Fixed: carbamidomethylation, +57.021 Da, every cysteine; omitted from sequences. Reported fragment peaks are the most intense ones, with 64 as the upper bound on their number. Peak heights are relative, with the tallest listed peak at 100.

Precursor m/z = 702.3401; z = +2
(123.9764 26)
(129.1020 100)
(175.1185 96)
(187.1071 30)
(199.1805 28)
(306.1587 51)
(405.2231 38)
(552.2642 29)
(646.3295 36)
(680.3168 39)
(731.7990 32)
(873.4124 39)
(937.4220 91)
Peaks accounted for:
m/z 175.12: y1
m/z 306.16: y2
m/z 405.22: y3
m/z 552.26: y4
m/z 680.32: y5
m/z 937.42: y7
Potential peptides:
  [-17.0265]-QLK[+114.0429]EQQM[+15.9949]VMR 90%
  [-17.0265]-QLK[+114.0429]EQQMVM[+15.9949]R 5%
Modified residues: cyclisation to pyroglutamate on the N-terminus, a diglycine remnant of ubiquitin on K3 and oxidation on M7; Molecular formula: C57H98N18O19S2; Precursor error: -2.9 ppm; Backbone bonds with an ion: 6 of 9; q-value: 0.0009; Precursor neutral mass: 1402.666 Da; Residues whose order the peaks leave open: Q1-K3, E4-Q5

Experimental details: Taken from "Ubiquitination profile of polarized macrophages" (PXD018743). Sample organism: Mus musculus. Recorded for this sample: material: macrophages; treatment: interleukin-4; extract: K-ε-GG ubiquitin remnant peptide enrichment. The protein sample was treated with trypsin for digestion. Mass spectrometer Q Exactive, fragmentation HCD.